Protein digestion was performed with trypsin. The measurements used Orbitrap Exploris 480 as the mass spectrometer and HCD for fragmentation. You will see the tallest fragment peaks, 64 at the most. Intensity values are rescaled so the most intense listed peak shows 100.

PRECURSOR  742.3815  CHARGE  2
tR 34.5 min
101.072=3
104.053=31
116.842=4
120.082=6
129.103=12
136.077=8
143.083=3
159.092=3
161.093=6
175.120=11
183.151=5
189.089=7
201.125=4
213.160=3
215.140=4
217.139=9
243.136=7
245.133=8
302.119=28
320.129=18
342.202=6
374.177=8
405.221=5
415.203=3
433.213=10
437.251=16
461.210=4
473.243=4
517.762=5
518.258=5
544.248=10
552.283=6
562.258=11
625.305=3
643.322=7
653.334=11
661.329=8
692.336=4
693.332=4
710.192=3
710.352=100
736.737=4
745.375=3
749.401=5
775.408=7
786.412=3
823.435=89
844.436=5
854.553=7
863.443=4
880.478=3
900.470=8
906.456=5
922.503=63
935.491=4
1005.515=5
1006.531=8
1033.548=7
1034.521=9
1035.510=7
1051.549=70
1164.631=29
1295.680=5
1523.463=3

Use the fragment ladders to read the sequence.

The precursor is at m/z 742.3815, its charge is 2+, and its neutral mass is 1482.748 Da.

Reading the y ions from the C-terminus, with water plus a proton (19.018) as the start:
y1 175.120: +156.102 = R
y3 437.251: +262.131 = possibly V + Y
y4 552.283: +115.032 = D
y5 653.334: +101.051 = T
y6 710.352: +57.018 = G
y7 823.435: +113.083 = L/I
y8 922.503: +99.068 = V
y9 1051.549: +129.046 = E
y10 1164.631: +113.082 = L/I
y11 1295.680: +131.049 = M
From the end of the y ladder to the whole peptide (MH+): 188.08 = possibly G + M, or S + T

With a proton (1.007) as the starting point, the b ladder from the N-terminus reads:
b2 189.089: +188.082 = possibly G + M, or S + T
b3 320.129: +131.040 = M
b4 433.213: +113.084 = L/I
b5 562.258: +129.045 = E
b6 661.329: +99.071 = V

That gives {188.082}MLEVLGTD{262.131}R; these steps do not settle the rest. L = Leu or Ile.

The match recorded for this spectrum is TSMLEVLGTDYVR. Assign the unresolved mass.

Gap 188.082 -> TS (188.080)
Gap 262.131 -> YV (262.132)
Whole peptide: calculated 1482.739 Da, measured 1482.748.

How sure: 99%
Peak labels:
- immonium M, 104.05
- immonium Y, 136.08
- a2, 161.09
- y1, 175.12
- b2, 189.09
- int(VL), 213.16
- int(LE-28), 215.14
- int(ML-28), 217.14
- int(LE), 243.14
- int(ML), 245.13
- b3-18, 302.12
- b3, 320.13
- int(LEV), 342.20
- int(MLE), 374.18
- a4, 405.22
- b4-18, 415.20
- b4, 433.21
- y3, 437.25
- int(SMLE), 461.21
- int(MLEV), 473.24
- y9-17(2+), 517.76
- b5-18, 544.25
- y4, 552.28
- b5, 562.26
- b6-18, 643.32
- y5, 653.33
- b6, 661.33
- y6-18, 692.34
- y6-17, 693.33
- y6, 710.35
- y7, 823.44
- y8, 922.50
- y9-18, 1033.55
- y9-17, 1034.52
- y9, 1051.55
- y10, 1164.63
- y11, 1295.68
Apparently also in the isolation window: SFVRDVAMQIAAANPQYVSR (3+, m/z 741.72): y6 749.40, y7 863.44, b8 906.46, y9 1005.52